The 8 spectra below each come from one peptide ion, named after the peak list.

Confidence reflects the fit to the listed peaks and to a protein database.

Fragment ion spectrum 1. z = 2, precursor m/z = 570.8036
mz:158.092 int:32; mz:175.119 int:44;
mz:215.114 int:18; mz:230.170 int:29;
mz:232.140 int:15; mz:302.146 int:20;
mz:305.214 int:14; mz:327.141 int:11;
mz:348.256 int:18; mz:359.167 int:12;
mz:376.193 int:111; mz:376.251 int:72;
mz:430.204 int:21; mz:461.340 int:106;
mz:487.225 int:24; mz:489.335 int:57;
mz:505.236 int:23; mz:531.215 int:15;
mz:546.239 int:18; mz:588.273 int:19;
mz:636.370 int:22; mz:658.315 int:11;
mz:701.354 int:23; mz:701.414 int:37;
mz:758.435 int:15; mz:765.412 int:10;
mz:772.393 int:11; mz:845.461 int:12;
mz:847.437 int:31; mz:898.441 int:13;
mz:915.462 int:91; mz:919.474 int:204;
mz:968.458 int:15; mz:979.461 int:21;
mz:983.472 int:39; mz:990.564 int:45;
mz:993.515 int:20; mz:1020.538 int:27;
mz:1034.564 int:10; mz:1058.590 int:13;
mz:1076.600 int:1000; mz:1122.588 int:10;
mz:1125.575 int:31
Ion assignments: 175.119 = y1+, 232.140 = y2+, 376.193 = y4+, 505.236 = y5+, 376.251 = b1+, 489.335 = b2+, 636.370 = b3+, 765.412 = b4+, 158.092 = y1-NH3+, 215.114 = y2-NH3+, 302.146 = y3-NH3+, 359.167 = y4-NH3+, 487.225 = y5-H2O+, 588.273 = y6-CH4SO+, 701.354 = y7-CH4SO+, 701.414 = b4-CH4SO+, 758.435 = b5-CH4SO+, 348.256 = a1+, 461.340 = a2+, 305.214 = tag ion
Best match: [+304.2071]-AIM[+15.9949]EGSGR
Confidence in the match: high, 99%
Formula: C40[13C]7H82N12[15N]2O16S | Taxon: Mus musculus | Precursor neutral mass: 1139.593 Da

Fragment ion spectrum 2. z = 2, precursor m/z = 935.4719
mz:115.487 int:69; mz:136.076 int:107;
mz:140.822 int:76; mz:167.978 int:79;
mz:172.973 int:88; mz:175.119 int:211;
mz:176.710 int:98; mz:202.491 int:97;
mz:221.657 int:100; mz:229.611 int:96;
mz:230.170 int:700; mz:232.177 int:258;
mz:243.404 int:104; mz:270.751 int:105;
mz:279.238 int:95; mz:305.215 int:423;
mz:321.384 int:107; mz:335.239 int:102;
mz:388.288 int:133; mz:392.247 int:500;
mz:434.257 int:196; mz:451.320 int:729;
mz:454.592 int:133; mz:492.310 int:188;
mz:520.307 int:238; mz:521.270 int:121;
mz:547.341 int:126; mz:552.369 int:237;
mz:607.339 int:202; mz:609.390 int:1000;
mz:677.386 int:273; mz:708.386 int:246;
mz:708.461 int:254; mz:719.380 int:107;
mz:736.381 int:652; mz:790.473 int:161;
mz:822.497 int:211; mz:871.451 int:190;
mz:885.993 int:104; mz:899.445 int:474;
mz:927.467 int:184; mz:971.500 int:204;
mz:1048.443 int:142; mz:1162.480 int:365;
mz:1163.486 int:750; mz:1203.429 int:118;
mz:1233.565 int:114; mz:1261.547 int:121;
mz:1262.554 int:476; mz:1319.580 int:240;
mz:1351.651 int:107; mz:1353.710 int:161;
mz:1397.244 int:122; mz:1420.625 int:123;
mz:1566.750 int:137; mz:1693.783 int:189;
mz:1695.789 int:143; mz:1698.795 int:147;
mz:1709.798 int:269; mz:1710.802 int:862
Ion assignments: 451.320 = y1+, 552.369 = y2+, 609.390 = y3+, 708.461 = y4+, 822.497 = y5+, 971.500 = y6+, 392.247 = b1+, 520.307 = b2+, 607.339 = b3+, 736.381 = b4+, 899.445 = b5+, 1048.443 = b6+, 1162.480 = b7+, 1261.547 = b8+, 492.310 = a2+, 708.386 = a4+, 871.451 = a5+, 1233.565 = a8+, 136.076 = immonium Y, 305.215 = tag ion
Best match: [+304.2071]-SQSEYC[+45.9877]NVGTK[+304.2071]
Confidence in the match: fairly high, 90%
Taxon: Mus musculus | Precursor neutral mass: 1868.929 Da

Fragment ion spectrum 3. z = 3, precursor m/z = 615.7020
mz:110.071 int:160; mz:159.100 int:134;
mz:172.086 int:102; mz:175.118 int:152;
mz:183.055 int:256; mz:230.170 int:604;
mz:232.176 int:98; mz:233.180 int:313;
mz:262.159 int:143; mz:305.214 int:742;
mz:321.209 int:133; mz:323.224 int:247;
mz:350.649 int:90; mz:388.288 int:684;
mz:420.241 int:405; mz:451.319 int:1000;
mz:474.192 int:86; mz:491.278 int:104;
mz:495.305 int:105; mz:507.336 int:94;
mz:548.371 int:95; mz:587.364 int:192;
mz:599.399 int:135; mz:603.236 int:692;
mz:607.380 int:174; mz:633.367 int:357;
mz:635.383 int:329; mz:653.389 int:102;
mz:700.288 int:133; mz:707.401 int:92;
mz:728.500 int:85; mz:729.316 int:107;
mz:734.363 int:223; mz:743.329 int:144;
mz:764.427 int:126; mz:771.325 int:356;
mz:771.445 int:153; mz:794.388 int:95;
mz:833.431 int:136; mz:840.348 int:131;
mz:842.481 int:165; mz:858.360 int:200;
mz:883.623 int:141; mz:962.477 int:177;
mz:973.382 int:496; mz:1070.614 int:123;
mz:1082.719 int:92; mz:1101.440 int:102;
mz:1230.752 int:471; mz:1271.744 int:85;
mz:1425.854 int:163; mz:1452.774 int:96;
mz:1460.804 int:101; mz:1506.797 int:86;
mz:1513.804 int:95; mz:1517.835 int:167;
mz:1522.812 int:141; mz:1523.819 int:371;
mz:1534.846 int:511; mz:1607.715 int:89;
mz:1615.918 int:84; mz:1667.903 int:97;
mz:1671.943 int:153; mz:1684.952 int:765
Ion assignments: 451.319 = y1+, 883.623 = y2+, 1425.854 = y7+, 420.241 = b1+, 491.278 = b2+, 734.363 = b4+, 833.431 = b5+, 962.477 = b6+, 305.214 = tag ion
Best match: [+304.2071]-DANEVEK[+304.2071]K[+304.2071]
Confidence in the match: high, 98%
Formula: C62[13C]21H140N14[15N]6O25 | Taxon: Mus musculus | Precursor neutral mass: 1844.084 Da

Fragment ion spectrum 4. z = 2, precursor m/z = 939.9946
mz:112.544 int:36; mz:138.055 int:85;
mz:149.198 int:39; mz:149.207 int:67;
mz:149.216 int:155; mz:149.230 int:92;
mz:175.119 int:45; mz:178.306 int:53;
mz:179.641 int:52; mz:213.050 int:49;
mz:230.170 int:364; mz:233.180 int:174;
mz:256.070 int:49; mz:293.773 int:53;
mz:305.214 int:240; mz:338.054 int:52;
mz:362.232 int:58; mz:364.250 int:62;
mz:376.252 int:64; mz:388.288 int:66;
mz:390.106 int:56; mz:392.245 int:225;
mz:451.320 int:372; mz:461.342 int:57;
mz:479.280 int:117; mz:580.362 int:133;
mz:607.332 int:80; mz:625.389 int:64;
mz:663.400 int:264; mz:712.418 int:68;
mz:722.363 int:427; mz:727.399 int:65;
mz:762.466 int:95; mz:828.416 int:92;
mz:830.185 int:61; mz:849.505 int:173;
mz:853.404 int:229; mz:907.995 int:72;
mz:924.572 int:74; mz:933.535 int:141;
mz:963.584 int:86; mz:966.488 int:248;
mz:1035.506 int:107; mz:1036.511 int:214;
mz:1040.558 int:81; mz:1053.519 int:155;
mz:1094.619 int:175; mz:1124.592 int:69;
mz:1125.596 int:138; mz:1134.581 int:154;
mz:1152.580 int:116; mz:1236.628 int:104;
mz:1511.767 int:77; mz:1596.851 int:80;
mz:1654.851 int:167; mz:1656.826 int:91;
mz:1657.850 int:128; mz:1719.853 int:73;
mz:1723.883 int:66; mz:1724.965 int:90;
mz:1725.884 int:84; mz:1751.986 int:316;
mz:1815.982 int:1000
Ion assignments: 451.320 = y1+, 580.362 = y2+, 727.399 = y3+, 392.245 = b1+, 479.280 = b2+, 607.332 = b3+, 722.363 = b4+, 853.404 = b5+, 966.488 = b6+, 1053.519 = b7+, 1152.580 = b8+, 663.400 = y3-CH4SO+, 762.466 = y4-CH4SO+, 849.505 = y5-CH4SO+, 1035.506 = b7-H2O+, 1134.581 = b8-H2O+, 364.250 = a1+, 1124.592 = a8+, 907.995 = precursor-CH4SO++, 305.214 = tag ion
Best match: [+304.2071]-SSQDMLSVM[+15.9949]EK[+304.2071]
Confidence in the match: high, 99%
Formula: C66[13C]14H137N15[15N]4O27S2 | Taxon: Mus musculus | Precursor neutral mass: 1877.975 Da

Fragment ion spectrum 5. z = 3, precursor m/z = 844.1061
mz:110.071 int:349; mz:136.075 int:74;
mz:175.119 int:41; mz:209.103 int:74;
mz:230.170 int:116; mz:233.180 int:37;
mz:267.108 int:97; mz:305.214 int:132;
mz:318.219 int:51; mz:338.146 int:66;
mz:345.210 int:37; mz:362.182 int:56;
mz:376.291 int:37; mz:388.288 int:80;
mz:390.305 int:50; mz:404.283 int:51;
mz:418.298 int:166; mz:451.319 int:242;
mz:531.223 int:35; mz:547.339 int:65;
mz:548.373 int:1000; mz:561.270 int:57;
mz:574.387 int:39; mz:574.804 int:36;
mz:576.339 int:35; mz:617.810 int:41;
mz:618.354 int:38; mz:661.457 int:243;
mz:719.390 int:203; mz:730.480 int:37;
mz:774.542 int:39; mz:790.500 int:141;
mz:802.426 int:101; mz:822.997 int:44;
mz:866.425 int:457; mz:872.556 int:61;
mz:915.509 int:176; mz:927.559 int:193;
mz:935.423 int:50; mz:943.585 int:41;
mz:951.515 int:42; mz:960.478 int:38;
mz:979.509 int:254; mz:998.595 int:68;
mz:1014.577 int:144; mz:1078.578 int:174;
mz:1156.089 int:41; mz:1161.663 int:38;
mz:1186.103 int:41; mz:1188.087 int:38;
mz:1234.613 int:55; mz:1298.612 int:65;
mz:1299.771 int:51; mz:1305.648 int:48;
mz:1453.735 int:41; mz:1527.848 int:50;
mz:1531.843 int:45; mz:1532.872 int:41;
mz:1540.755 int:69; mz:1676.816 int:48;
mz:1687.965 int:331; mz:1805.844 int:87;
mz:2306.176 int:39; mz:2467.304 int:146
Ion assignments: 451.319 = y1+, 548.373 = y2+, 661.457 = y3+, 790.500 = y4+, 927.559 = y5+, 998.595 = y6+, 1161.663 = y7+, 418.298 = b1+, 547.339 = b2+, 719.390 = b4+, 866.425 = b5+, 979.509 = b6+, 1078.578 = b7+, 1298.612 = b9+, 935.423 = b14++, 802.426 = b5-CH4SO+, 915.509 = b6-CH4SO+, 1014.577 = b7-CH4SO+, 1234.613 = b9-CH4SO+, 1305.648 = b10-CH4SO+, 1676.816 = b13-CH4SO+, 1805.844 = b14-CH4SO+, 390.305 = a1+, 951.515 = a6+, 209.103 = AH internal, 267.108 = HE internal, 338.146 = AHE internal, 110.071 = immonium H, 136.075 = immonium Y, 305.214 = tag ion
Best match: [+304.2071]-IEGDM[+15.9949]IVC[+45.9877]AAYAHELPK[+304.2071]
Confidence in the match: fairly high, 90%
Taxon: Mus musculus | Precursor neutral mass: 2529.296 Da

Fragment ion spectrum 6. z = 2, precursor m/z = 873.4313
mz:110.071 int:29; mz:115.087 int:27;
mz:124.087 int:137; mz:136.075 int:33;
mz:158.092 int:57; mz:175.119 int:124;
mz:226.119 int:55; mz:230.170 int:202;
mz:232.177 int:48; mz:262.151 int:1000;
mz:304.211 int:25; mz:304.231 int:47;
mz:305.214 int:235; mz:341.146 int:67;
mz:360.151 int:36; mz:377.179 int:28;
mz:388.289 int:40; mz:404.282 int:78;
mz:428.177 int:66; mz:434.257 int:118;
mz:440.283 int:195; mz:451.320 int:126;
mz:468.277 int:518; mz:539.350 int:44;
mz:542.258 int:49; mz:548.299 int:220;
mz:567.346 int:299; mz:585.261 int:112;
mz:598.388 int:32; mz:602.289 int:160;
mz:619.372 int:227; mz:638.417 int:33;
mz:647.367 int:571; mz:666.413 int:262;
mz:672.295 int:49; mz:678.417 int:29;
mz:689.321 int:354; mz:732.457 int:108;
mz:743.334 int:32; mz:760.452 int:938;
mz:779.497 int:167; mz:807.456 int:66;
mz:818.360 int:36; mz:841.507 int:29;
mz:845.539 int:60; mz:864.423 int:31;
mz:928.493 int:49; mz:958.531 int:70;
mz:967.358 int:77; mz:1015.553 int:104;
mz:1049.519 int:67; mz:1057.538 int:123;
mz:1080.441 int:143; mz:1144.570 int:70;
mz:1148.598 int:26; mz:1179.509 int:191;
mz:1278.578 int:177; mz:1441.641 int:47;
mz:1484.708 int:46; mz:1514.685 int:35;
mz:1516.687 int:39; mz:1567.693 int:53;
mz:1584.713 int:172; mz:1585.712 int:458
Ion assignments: 175.119 = y1+, 262.151 = y2+, 377.179 = y3+, 602.289 = y5+, 689.321 = y6+, 818.360 = y7+, 967.358 = y8+, 1080.441 = y9+, 1179.509 = y10+, 1278.578 = y11+, 468.277 = b1+, 567.346 = b2+, 666.413 = b3+, 779.497 = b4+, 928.493 = b5+, 1057.538 = b6+, 1144.570 = b7+, 1484.708 = b10+, 158.092 = y1-NH3+, 360.151 = y3-NH3+, 585.261 = y5-NH3+, 672.295 = y6-NH3+, 440.283 = a1+, 539.350 = a2+, 638.417 = a3+, 864.423 = precursor-H2O++, 226.119 = PQ internal, 341.146 = PQD internal, 428.177 = SPQD internal, 136.075 = immonium Y, 305.214 = tag ion
Best match: [+304.2071]-YVVLC[+45.9877]ESPQDSR
Confidence in the match: fairly high, 90%
Taxon: Mus musculus | Precursor neutral mass: 1744.848 Da

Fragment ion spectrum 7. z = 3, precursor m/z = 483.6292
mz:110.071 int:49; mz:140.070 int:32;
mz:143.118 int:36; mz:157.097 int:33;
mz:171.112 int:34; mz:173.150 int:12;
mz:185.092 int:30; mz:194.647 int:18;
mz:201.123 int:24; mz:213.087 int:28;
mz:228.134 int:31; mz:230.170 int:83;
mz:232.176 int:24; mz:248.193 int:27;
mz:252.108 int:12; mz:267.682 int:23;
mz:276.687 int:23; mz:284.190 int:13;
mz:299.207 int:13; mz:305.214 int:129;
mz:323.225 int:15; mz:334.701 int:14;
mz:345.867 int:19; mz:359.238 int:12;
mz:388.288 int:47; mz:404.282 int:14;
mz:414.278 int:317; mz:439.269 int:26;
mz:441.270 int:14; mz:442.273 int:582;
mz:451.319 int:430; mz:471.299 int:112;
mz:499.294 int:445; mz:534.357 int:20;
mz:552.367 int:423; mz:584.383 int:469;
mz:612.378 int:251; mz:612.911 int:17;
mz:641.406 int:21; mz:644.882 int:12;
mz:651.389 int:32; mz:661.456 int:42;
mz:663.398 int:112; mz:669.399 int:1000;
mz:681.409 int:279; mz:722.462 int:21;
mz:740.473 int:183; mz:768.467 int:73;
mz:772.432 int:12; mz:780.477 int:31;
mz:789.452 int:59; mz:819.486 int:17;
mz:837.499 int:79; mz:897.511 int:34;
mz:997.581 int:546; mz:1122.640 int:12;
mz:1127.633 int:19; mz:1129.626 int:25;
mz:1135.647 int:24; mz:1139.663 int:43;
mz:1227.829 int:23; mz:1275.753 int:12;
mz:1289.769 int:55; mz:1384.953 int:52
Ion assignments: 451.319 = y1+, 552.367 = y2+, 276.687 = y2++, 681.409 = y3+, 780.477 = y4+, 837.499 = y5+, 442.273 = b1+, 499.294 = b2+, 612.378 = b3+, 669.399 = b4+, 768.467 = b5+, 897.511 = b6+, 534.357 = y2-H2O+, 267.682 = y2-H2O++, 663.398 = y3-H2O+, 819.486 = y5-H2O+, 651.389 = b4-H2O+, 414.278 = a1+, 471.299 = a2+, 584.383 = a3+, 641.406 = a4+, 740.473 = a5+, 143.118 = GL-CO internal, 157.097 = GV internal, 171.112 = GL internal, 228.134 = GLG internal, 110.071 = immonium H, 305.214 = tag ion
Best match: [+304.2071]-HGLGVETK[+304.2071]
Confidence in the match: high, 99%
Formula: C52[13C]14H111N13[15N]4O18 | Taxon: Mus musculus | Precursor neutral mass: 1447.866 Da

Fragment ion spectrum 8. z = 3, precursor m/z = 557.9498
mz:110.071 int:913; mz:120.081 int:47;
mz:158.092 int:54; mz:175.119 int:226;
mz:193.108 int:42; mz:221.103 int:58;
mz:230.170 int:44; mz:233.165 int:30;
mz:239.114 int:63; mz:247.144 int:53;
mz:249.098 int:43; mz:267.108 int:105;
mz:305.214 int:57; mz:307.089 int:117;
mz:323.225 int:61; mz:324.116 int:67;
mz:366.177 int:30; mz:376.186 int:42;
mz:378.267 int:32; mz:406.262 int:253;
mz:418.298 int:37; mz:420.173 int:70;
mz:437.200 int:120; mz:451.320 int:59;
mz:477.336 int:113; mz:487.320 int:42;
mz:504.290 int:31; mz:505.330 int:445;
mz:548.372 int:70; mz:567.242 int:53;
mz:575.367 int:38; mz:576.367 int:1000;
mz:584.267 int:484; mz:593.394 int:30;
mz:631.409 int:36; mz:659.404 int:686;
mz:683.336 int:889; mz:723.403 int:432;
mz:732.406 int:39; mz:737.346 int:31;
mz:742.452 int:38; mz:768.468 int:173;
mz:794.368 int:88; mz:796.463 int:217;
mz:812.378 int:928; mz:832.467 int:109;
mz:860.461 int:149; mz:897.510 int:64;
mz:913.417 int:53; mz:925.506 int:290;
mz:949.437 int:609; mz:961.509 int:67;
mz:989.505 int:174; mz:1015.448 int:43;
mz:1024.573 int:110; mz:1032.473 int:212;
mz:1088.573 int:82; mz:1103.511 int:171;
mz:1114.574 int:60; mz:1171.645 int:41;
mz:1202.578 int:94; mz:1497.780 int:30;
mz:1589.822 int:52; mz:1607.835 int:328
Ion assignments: 175.119 = y1+, 324.116 = y2+, 437.200 = y3+, 584.267 = y4+, 683.336 = y5+, 812.378 = y6+, 949.437 = y7+, 406.262 = b1+, 505.330 = b2+, 576.367 = b3+, 723.403 = b4+, 860.461 = b5+, 989.505 = b6+, 1088.573 = b7+, 158.092 = y1-NH3+, 307.089 = y2-NH3+, 420.173 = y3-NH3+, 567.242 = y4-NH3+, 794.368 = y6-H2O+, 1032.473 = y8-CH4SO+, 1103.511 = y9-CH4SO+, 1202.578 = y10-CH4SO+, 487.320 = b2-H2O+, 659.404 = b4-CH4SO+, 796.463 = b5-CH4SO+, 925.506 = b6-CH4SO+, 1024.573 = b7-CH4SO+, 1171.645 = b8-CH4SO+, 378.267 = a1+, 477.336 = a2+, 548.372 = a3+, 832.467 = a5+, 961.509 = a6+, 239.114 = HE-CO internal, 247.144 = VF internal, 249.098 = HE-H2O internal, 267.108 = HE internal, 366.177 = HEV internal, 376.186 = EVF internal, 110.071 = immonium H, 120.081 = immonium F, 305.214 = tag ion
Best match: [+304.2071]-TVAM[+15.9949]HEVFLC[+45.9877]R
Confidence in the match: fairly high, 90%
Taxon: Mus musculus | Precursor neutral mass: 1670.828 Da

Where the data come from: Organism(s): Mus musculus. Protease: trypsin. MS instrument: Orbitrap Fusion Lumos.